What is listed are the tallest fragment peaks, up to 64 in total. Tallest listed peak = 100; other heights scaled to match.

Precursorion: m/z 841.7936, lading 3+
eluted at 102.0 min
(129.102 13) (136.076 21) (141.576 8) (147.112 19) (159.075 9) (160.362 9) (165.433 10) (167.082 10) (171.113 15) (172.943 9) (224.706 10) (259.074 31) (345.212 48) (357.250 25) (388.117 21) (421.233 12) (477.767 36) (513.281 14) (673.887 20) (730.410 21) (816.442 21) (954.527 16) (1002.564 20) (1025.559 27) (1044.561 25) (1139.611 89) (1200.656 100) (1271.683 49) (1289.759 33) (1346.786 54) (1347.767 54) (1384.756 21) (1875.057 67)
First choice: KGGSVSPVELANIAGVDITTEQPLK
Certainty: 90%
Runners-up: none in contention
Modifications: none
Molecular formula: C110H187N29O38
Calculated mass: 2522.3592 Da
Mass error: -0.1 ppm
Explained intensity: 50%
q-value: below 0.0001
Precursor neutral mass: 2522.359 Da
Labelled peaks:
y11: 1200.66
b12: 1139.61
y12: 1271.68
b10++: 477.77
b11: 1025.56
y9: 1044.56
y3: 357.25
y7: 816.44
y13: 1384.76
y1: 147.11
b10: 954.53
b11++: 513.28
y1-H2O: 129.10
b9++: 421.23

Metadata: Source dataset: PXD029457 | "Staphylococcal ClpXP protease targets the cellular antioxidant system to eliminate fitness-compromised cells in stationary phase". Sampled organism(s): Staphylococcus aureus. For digestion, trypsin was used. Measured on Orbitrap Fusion Lumos.